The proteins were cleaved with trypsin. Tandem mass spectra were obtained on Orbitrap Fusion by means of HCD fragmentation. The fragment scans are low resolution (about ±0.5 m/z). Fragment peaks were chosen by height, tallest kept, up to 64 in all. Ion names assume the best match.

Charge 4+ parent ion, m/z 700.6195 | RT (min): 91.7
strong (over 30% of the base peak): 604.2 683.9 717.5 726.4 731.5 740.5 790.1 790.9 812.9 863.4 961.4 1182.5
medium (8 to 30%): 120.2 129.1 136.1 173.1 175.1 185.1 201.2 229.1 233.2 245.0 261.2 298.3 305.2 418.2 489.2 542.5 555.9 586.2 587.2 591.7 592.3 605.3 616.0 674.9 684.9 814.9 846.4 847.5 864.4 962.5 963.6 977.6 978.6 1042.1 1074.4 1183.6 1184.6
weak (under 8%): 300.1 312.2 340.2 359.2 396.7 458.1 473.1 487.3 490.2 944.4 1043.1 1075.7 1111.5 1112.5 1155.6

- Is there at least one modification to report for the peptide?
  No, nothing to report.

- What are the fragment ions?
  305.2 y3+ +GTK, 418.2 y4+ +I, 489.2 y5+ +A, 245.0 y5++, 604.2 y6+ +D, 846.4 y8+ +EI, 961.4 y9+ +D, 1074.4 y10+ +I, 717.5 y13++ +IVF, 1111.5 b9+, 1182.5 b10+ +A, 591.7 b10++, 683.9 b12++ +PS, 740.5 b13++ +I, 790.1 b14++ +V, 863.4 b15++ +F, 977.6 b17++ +ID, 1042.1 b18++ +E, 586.2 y6-H2O+, 587.2 y6-NH3+, 944.4 y9-NH3+, 674.9 b12-H2O++, 731.5 b13-H2O++, 490.2 y5+ 13C, 605.3 y6+ 13C, 962.5 y9+ 13C, 1183.6 b10+ 13C

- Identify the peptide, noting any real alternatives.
  ELFRVAEEHAPSIVFIDEIDAIGTK, 99%

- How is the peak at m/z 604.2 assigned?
  m/z 604.2 is labelled y6+, which refers to the last 6 residues (DAIGTK), charge 1+.

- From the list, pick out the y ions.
  y3, y4, y5, y6, y8, y9, y10 and y13.

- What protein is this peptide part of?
  26S proteasome regulatory subunit 4 (psmc1.L, Q7SYS3), residues 269 to 293 (other genes whose proteins hold it: 2).